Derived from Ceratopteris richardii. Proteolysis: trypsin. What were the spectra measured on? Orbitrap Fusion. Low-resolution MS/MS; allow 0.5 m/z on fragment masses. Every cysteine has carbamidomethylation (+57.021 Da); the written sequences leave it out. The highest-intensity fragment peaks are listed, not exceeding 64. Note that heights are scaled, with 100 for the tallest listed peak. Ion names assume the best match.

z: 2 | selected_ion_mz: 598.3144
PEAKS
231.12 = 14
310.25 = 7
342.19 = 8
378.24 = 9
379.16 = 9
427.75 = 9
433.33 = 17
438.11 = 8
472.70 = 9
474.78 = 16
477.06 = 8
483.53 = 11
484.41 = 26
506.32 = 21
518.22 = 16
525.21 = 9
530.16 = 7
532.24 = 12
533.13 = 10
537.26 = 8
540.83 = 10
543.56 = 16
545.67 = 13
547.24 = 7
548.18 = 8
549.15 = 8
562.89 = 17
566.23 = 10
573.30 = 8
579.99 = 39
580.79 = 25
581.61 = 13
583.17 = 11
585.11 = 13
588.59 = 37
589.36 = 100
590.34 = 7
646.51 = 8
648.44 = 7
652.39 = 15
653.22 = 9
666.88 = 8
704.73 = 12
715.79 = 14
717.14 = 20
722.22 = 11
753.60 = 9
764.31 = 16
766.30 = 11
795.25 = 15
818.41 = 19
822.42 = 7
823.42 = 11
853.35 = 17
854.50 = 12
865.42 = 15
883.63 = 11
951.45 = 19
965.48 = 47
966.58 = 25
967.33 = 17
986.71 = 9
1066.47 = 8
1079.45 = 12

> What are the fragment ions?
{"231.12": "b(2)+", "378.24": "b(3)+", "532.24": "b(5)-H2O+", "589.36": "precursor-H2O++", "764.31": "b(7)+", "818.41": "y(8)+", "965.48": "y(9)+", "966.58": "y(9)+ iso1"}

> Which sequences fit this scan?
TEFTATIIDGK
Chance of being right: 99%

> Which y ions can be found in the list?
y8 and y9.

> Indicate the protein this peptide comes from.
Methenyltetrahydrofolate cyclohydrolase (KP509_10G022400, A0A8T2TX04), residues 140 to 150.

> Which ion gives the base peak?
The ion precursor-H2O++ accounts for m/z 589.36: the whole peptide after loss of water.

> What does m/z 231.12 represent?
It is b(2)+ at m/z 231.12: the first 2 residues (TE), charge 1+.